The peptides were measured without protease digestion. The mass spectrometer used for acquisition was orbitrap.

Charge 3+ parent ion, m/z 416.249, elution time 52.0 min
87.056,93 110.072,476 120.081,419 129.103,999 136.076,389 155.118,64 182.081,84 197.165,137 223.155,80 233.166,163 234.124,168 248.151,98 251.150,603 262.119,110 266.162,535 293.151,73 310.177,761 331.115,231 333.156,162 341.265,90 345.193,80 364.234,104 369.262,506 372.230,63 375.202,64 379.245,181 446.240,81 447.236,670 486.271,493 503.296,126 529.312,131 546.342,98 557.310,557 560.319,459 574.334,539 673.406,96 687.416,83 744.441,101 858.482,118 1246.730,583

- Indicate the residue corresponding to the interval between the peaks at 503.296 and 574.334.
  Measured gap 71.038 versus residue mass 71.037: a match to alanine (A).

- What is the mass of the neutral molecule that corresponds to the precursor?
  That works out to 1245.725 Da: (m/z − 1.00728) × 3.

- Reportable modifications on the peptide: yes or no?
  Modifications to report: none.

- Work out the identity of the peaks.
  y1 +Y (182.081); y2 +K (310.177); y3 +H (447.236); y4 +I (560.319); y5 +I (673.406); y6 +A (744.441); y7 +N (858.482); b4 (503.296); b5 +A (574.334); b6 +I (687.416); y2-NH3 (293.151); b3-NH3 (372.230); b4-NH3 (486.271); b5-NH3 (557.310); a5 (546.342); precursor (1246.730); int IH-CO (223.155); int FN-CO (234.124); int IH (251.150); int FN (262.119); int HK (266.162); int FNA (333.156); int IIH (364.234); int LFN (375.202); int IHK (379.245); int LFNA (446.240); imm(N) (87.056); imm(H) (110.072); imm(F) (120.081); imm(Y) (136.076)

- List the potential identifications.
  KLFNAIIHKY
Confidence: confident
Other candidates: n/a